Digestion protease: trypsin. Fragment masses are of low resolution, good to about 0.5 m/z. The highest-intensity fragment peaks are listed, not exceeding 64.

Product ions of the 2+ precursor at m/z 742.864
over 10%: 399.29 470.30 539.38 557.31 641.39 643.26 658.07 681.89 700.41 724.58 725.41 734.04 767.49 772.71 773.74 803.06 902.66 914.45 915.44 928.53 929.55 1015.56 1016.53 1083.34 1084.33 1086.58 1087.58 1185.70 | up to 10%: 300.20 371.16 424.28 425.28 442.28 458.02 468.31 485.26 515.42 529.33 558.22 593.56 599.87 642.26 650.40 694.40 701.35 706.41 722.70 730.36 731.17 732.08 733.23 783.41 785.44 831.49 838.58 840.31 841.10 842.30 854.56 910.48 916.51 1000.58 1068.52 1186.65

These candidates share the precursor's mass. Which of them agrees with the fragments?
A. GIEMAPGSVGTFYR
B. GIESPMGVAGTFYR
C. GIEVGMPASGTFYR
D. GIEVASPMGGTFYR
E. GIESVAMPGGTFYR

D = GIEVASPMGGTFYR. b and y ion matches: 8 for A, 8 for B, 12 for C, 17 for D and 13 for E.

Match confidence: near certain
Labelled peaks:
- 300.20: b3
- 399.29: b4
- 442.28: a5
- 468.31: y3-17
- 470.30: b5
- 485.26: y3
- 529.33: a6
- 539.38: b6-18
- 557.31: b6
- 558.22: b6 iso1
- 593.56: y11(2+)
- 643.26: y5
- 658.07: y12(2+)
- 700.41: y6
- 701.35: y6 iso1
- 734.04: prec-18(2+)
- 767.49: b8-18
- 785.44: b8
- 831.49: y7
- 910.48: y8-18
- 928.53: y8
- 929.55: y8 iso1
- 1000.58: b11
- 1015.56: y9
- 1016.53: y9 iso1
- 1068.52: y10-18
- 1086.58: y10
- 1087.58: y10 iso1
- 1185.70: y11
- 1186.65: y11 iso1